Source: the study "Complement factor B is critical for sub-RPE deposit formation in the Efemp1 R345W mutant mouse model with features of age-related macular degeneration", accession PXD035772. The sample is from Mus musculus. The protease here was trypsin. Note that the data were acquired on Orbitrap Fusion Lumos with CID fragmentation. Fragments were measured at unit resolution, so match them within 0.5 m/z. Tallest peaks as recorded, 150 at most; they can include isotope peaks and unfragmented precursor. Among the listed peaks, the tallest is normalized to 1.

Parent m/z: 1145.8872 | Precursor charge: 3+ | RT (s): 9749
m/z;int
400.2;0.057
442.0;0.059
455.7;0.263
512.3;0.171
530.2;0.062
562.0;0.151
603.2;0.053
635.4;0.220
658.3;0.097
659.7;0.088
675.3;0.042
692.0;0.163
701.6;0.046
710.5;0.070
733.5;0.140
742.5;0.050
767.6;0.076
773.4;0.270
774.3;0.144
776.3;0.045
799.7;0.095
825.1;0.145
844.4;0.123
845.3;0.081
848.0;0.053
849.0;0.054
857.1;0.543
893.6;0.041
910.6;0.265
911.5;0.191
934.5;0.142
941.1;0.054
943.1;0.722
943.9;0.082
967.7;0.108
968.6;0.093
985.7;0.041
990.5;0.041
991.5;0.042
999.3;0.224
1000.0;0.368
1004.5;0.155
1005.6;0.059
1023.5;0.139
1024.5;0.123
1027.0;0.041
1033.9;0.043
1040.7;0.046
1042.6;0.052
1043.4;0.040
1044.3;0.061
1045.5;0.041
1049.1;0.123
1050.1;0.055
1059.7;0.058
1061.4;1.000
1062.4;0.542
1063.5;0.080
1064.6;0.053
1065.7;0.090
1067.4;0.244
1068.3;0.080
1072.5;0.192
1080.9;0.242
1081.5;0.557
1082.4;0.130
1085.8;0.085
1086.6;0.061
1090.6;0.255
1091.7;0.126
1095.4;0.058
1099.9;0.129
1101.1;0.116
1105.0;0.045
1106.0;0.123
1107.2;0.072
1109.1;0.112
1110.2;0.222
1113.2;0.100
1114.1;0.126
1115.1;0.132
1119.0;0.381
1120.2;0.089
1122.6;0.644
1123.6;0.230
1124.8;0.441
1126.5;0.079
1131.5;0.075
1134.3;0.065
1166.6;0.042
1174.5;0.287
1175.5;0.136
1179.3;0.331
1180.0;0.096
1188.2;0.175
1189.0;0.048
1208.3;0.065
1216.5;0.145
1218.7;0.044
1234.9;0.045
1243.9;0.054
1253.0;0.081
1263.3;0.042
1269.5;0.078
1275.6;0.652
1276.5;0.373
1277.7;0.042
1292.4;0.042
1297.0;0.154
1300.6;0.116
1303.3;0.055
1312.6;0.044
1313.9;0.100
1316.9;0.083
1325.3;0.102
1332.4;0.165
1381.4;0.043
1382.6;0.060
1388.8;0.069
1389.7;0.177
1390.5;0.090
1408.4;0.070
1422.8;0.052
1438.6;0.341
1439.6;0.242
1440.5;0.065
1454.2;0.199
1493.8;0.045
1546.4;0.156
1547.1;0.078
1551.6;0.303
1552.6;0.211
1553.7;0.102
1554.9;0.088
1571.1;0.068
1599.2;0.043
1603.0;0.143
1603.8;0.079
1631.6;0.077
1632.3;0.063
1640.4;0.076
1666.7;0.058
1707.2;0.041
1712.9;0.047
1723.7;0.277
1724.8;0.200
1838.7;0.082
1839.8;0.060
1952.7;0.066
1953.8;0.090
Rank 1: (+229.16)-VASGNDHLVM(+15.99)LTNDGDLYTLGC(+57.02)GEQGQLGR
ID confidence: 99%
Other candidates: none close
Monoisotopic mass: 3434.6398 Da
Intensity explained: 56%
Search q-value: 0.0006
Taxon: Mus musculus
Observed mass: 3434.640 Da
Order not shown by the fragments: V1-A2, S3-D6, E24-Q25, G26-Q27, G29-R30
Peak labels: 400.2: b2+, 455.7: b7++, 512.3: b8++, 530.2: y5+, 562.0: b9++, 635.4: b10++, 658.3: y6+ or b5+, 692.0: b11++, 742.5: b12++, 773.4: b6+, 774.3: b6+ isotope, 776.3: y14++, 844.4: y8+, 845.3: y8+ isotope, 857.1: b14++, 943.1: b16++, 999.3: b17++, 1004.5: y9+, 1005.6: y9+ isotope, 1023.5: b8+, 1061.4: y10+, 1062.4: y10+ isotope, 1081.5: b18++, 1122.6: b9+, 1123.6: b9+ isotope, 1131.5: b19++, 1174.5: y11+, 1175.5: y11+ isotope, 1179.3: b20-H2O++, 1188.2: b20++, 1216.5: b21++, 1275.6: y12+, 1276.5: y12+ isotope, 1297.0: b22++, 1325.3: b23++, 1332.4: y24++, 1382.6: b11+, 1389.7: y25++ or b24++, 1438.6: y13+, 1439.6: y13+ isotope, 1454.2: b25++, 1546.4: b27++, 1551.6: y14+, 1552.6: y14+ isotope, 1603.0: b28++, 1666.7: y15+, 1712.9: b14+, 1723.7: y16+, 1724.8: y16+ isotope, 1838.7: y17+, 1839.8: y17+ isotope